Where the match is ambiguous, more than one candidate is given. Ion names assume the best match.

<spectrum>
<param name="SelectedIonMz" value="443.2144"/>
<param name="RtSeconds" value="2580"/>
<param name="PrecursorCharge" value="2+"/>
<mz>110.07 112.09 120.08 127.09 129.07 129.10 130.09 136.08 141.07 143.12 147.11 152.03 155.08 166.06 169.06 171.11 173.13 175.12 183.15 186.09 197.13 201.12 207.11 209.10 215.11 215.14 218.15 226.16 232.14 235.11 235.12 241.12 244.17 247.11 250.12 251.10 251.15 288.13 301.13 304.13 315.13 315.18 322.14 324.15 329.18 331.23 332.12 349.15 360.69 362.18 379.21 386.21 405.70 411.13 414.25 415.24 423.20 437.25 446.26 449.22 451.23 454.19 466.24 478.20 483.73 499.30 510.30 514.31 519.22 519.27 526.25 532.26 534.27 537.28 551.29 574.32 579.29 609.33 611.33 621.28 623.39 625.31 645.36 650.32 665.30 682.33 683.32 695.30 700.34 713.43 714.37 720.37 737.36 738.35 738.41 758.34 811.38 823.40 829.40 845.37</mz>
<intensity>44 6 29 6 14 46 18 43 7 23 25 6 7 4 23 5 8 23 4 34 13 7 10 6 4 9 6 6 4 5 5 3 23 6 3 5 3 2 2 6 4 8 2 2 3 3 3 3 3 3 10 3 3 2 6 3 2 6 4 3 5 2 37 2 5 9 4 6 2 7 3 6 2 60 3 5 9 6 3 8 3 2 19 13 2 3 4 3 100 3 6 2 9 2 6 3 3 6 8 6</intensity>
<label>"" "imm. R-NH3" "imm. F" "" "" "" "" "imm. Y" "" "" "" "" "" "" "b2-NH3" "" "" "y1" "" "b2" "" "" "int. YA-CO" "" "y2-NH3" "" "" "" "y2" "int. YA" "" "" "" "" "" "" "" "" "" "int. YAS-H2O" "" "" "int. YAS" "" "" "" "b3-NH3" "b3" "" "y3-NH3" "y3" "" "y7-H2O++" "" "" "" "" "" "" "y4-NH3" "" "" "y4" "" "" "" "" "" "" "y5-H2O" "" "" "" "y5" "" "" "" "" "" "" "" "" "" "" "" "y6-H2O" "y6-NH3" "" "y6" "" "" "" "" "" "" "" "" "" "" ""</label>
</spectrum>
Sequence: GQYASFGR
Reliability: 0.99
Formula: C39H56N12O12
Calculated monoisotopic mass: 884.4141 Da
Share of listed intensity explained: 44%
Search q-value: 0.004
Cleavage: one end was not made by the enzyme
Residues the ladder does not order: G1-Q2

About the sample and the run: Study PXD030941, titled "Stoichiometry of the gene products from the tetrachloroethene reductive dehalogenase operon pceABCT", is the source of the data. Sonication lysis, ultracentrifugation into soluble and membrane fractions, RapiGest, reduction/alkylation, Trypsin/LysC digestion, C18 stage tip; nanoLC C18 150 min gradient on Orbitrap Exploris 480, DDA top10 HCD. Digestion: trypsin. Instrument = Orbitrap Exploris 480.